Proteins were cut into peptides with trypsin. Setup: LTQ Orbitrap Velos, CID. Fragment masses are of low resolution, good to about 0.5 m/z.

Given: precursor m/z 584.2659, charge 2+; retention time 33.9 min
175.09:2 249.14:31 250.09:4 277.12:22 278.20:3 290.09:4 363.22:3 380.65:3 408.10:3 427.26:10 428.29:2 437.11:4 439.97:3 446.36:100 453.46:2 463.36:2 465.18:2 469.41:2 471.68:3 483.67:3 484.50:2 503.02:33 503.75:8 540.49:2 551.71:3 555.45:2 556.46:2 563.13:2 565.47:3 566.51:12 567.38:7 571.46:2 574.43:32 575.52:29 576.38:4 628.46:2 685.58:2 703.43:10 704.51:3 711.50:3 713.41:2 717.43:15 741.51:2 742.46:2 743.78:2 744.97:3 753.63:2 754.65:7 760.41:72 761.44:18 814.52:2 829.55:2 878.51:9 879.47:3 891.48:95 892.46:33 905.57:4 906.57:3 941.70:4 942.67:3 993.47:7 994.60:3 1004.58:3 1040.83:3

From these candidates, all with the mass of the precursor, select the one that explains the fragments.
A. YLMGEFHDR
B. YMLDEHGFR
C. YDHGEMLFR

A
Matching b and y ions: 18 for A, 8 for B and 5 for C.

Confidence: almost certain
Interpreted peaks: y1 = 175.09, a2 = 249.14, b2 = 277.12, y2 = 290.09, y3 = 427.26, y3+i = 428.29, y7(2+) = 446.36, b4 = 465.18, y8(2+) = 503.02, y4 = 574.43, y5 = 703.43, y5+i = 704.51, b6 = 741.51, y6 = 760.41, y6+i = 761.44, b7 = 878.51, b7+i = 879.47, y7 = 891.48, y7+i = 892.46, b8 = 993.47, b8+i = 994.60, y8 = 1004.58